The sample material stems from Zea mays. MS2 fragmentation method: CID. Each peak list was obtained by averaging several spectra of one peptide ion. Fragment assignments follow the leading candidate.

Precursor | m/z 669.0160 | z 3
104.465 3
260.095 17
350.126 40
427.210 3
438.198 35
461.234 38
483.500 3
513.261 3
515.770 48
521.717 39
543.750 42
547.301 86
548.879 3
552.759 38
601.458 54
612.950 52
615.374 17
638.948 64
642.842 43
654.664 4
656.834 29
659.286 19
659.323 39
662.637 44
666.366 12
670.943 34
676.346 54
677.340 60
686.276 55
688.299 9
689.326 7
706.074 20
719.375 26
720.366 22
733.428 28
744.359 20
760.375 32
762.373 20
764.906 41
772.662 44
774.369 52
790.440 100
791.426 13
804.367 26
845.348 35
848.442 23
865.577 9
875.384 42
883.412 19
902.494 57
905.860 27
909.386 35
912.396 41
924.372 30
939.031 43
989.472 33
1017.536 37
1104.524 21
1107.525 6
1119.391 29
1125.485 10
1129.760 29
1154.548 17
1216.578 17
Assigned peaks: 547.301 = y5, 676.346 = y6 +E, 902.494 = y8 +LL, 1017.536 = y9 +D, 461.234 = b5, 659.323 = b7 +PT, 760.375 = b8 +T, 875.384 = b9 +D, 438.198 = b9++, 1216.578 = b12 +LDL, 543.750 = b11-NH3++, 656.834 = b13-NH3++
Best hit: KSTGSPTTDLDLLETIADK
Assignment confidence: 99%
Modified residues: none; Monoisotopic mass: 2004.0263 Da; Explained intensity: 25%; Cleavages seen: 9 of 18